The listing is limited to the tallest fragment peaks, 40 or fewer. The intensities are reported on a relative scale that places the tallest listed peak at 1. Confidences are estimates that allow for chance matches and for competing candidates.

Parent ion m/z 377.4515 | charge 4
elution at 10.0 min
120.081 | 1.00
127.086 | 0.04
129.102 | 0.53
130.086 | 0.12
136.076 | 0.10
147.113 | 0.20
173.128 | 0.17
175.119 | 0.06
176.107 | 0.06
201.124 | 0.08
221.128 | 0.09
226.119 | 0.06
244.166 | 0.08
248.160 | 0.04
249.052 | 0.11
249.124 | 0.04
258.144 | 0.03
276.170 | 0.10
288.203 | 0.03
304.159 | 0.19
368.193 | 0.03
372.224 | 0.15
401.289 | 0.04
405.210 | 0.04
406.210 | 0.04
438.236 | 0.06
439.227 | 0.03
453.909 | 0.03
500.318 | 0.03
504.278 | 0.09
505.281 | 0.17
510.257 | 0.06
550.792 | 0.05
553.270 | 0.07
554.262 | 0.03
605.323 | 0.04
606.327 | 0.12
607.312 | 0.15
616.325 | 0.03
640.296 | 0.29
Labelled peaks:
F immonium 120.081
y1-H2O 129.102
y1 147.113
y10-H2O++ 607.312
y3 372.224
y1-NH3 130.086
b2 276.170
y9++ 550.792
y11+++ 453.909
y2-NH3 258.144
y4 500.318
Leading candidate: FKMPEM[Oxidation]NIKPQK
Probability correct: 0.95
Modified residues: oxidation on M6 | Precursor mass error: +2.3 ppm | Observed mass: 1505.777 Da | Residues the ladder does not order: P4-I8, P10-Q11

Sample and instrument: Recorded for this sample: strain: H9c2. The peptides result from digestion with trypsin. Spectra were acquired by HCD fragmentation.